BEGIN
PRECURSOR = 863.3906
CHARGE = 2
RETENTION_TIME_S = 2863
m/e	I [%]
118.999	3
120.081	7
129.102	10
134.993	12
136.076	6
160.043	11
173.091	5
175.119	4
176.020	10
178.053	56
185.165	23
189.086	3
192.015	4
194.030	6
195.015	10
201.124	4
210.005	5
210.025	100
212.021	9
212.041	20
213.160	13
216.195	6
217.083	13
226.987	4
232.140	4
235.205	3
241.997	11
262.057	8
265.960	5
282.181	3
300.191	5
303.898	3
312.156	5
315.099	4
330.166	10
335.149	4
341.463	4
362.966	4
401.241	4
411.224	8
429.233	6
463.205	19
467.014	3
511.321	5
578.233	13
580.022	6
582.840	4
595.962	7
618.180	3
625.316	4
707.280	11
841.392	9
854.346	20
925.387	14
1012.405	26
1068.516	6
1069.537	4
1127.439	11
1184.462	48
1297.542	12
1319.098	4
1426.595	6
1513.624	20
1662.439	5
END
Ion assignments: 120.08 [imm(F)]; 175.12 [y1]; 185.17 [a2]; 213.16 [b2]; 232.14 [y2]; 282.18 [b3-H2O]; 300.19 [b3]; 312.16 [int(ISE-H2O)]; 330.17 [int(ISE)]; 335.15 [y3]; 401.24 [a4]; 411.22 [b4-H2O]; 429.23 [b4]; 463.21 [y4]; 578.23 [y5]; 707.28 [y6]; 854.35 [y7]; 925.39 [y8]; 1012.41 [y9]; 1127.44 [y10]; 1184.46 [y11]; 1297.54 [y12]; 1426.60 [y13]; 1513.62 [y14]
Interpretation: VISELGDSAFEDQCGR (0.99)
Modified residues: none
Calculated mass: 1724.7676 Da
Explained intensity: 43%
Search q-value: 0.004
Neutral mass: 1724.767 Da

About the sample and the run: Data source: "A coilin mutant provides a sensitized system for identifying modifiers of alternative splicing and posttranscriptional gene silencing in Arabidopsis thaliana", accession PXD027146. Taxonomy: Arabidopsis thaliana. The sample: strain: Col-0; material: seedlings; time: 2 weeks old. Proteins were proteolysed with trypsin. MS/MS on Q Exactive, fragmentation by HCD.